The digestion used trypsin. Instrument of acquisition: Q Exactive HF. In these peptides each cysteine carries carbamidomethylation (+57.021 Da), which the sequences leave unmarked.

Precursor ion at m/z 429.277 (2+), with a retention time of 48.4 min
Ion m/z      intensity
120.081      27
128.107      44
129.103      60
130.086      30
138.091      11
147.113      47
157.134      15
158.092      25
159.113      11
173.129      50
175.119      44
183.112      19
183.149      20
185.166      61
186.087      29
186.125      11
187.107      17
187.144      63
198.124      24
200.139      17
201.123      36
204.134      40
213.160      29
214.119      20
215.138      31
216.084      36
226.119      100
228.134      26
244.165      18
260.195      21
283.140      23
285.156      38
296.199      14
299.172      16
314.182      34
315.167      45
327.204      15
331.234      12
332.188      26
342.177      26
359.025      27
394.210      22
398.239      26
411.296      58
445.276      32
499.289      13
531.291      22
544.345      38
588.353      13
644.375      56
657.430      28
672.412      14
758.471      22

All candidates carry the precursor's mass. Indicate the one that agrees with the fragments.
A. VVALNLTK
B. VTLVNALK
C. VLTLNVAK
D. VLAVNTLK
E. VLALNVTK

Candidate B.

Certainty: very strong, 99%
Peak assignments: 129.103 (y(1)-H2O), 130.086 (y(1)-NH3), 147.113 (y(1)), 173.129 (a(2)), 183.112 (b(2)-H2O), 201.123 (b(2)), 260.195 (y(2)), 285.156 (internal VNA), 296.199 (b(3)-H2O), 299.172 (internal NAL), 327.204 (internal LVN), 331.234 (y(3)), 398.239 (internal LVNA), 445.276 (y(4)), 544.345 (y(5)), 657.430 (y(6)), 758.471 (y(7))